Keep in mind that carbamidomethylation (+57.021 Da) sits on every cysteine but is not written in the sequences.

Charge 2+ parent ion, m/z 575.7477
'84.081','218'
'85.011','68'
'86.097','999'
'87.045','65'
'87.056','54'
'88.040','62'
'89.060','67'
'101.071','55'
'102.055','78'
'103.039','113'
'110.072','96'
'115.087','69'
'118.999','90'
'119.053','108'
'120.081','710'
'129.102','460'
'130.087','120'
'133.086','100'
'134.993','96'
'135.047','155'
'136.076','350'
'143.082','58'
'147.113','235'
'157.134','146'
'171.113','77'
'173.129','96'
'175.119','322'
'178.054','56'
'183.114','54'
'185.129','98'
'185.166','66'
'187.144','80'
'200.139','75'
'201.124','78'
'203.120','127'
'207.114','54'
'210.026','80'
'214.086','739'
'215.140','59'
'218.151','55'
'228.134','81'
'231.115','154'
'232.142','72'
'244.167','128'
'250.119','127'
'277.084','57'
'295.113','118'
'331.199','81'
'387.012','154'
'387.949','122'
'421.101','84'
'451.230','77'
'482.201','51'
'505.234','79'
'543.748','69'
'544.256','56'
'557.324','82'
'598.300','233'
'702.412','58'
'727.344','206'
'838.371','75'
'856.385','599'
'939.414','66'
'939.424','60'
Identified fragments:
175.119 → y1+
451.230 → y3+
598.300 → y4+
727.344 → y5+
856.385 → y6+
295.113 → b2+
838.371 → y6-H2O+
939.424 → y7-CH4SO+
231.115 → b2-CH4SO+
543.748 → p-CH4SO++
102.055 → immonium E
120.081 → immonium F
Putative peptide: FM(ox)EEFFER, probability 99%
Theoretical neutral mass: 1149.4801 Da | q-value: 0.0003

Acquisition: The study's record names Chlamydomonas reinhardtii and Saccharomyces cerevisiae. Recorded for this sample: material: cell lysate; medium: full medium with 2% glucose; extract: GFP-Trap co-immunoprecipitation, on-bead tryptic digest. The enzyme used for digestion was trypsin. The data come from Q Exactive HF. The peak lists were processed by MaxQuant, which moves fragments of known charge to their 1+ m/z.